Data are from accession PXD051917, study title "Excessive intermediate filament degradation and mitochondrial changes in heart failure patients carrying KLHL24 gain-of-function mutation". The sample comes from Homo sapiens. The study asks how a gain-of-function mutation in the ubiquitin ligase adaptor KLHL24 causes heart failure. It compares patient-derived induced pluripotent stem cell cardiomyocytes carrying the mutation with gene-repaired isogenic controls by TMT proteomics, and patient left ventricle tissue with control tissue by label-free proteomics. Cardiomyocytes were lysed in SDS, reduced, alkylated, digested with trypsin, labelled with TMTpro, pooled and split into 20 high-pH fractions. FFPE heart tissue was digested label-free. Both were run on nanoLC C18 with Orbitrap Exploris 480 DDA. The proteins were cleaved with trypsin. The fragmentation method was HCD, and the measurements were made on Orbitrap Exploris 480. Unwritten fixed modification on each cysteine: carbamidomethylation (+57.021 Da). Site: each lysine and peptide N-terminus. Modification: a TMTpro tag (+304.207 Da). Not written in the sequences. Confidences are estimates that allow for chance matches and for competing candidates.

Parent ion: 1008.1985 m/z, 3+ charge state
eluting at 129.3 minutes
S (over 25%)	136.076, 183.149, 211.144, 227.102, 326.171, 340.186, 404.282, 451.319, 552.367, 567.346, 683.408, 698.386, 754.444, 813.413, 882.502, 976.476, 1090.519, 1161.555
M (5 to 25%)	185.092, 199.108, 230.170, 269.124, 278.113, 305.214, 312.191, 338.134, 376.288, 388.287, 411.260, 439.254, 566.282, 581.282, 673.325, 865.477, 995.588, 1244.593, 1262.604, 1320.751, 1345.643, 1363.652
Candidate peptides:
1. VYMDYNATTPLEPEVIQAMTK (confidence 0.99)
Elemental formula: C123[13C]14H218N26[15N]4O41S2
Mass error: +1.6 ppm
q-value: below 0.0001
From protein: Selenocysteine lyase (SCLY, Q96I15)
Residues: 32-52
Organism: Homo sapiens
Peak assignments: 813.41: b4+; 227.10: int EP; 136.08: immonium Y; 326.17: int PEV; 552.37: y2+; 451.32: y1+; 754.44: y4+; 404.28: b1+; 683.41: y3+; 183.15: int PL-CO; 211.14: int PL; 340.19: int PLE; 567.35: b2+; 976.48: b5+; 1090.52: b6+; 698.39: b3+; 882.50: y5+; 1161.56: b7+; 1320.75: y9+; 995.59: y6+; 305.21: intact tag; 1262.60: b8+; 865.48: y5-NH3+; 1363.65: b9+; 199.11: int TP; 1345.64: b9-H2O+; 1244.59: b8-H2O+; 439.25: int PEVI; 376.29: a1+; 278.11: int YN; 566.28: int PLEPE; 312.19: int TPL